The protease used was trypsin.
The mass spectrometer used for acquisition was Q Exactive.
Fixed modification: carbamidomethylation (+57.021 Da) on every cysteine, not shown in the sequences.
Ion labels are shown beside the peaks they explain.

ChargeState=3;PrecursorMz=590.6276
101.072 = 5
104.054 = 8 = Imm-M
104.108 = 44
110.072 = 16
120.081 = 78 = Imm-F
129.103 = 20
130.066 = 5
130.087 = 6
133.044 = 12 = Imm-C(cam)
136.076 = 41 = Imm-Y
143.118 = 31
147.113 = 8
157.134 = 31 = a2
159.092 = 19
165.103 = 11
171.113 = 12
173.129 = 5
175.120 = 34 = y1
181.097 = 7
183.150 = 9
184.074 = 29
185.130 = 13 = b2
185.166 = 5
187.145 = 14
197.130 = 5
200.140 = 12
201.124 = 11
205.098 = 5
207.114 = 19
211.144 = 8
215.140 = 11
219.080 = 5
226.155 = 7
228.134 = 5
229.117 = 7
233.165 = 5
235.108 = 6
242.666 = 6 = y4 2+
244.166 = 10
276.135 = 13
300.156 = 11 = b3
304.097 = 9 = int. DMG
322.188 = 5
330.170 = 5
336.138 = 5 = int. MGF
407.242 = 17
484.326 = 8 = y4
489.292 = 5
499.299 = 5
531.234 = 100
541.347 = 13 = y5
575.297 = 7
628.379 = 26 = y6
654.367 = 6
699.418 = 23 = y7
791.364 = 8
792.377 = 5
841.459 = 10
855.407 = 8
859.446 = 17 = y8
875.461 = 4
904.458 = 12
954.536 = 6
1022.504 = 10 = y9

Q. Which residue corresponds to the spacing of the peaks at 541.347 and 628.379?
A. The gap comes to 87.032. The residue that fits is serine (S), residue mass 87.032.

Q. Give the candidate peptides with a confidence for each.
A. ALDMGFLYCASGPLVR
Probability: 99%

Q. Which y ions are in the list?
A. y1, y4, y5, y6, y7, y8 and y9.

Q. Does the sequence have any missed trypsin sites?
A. None.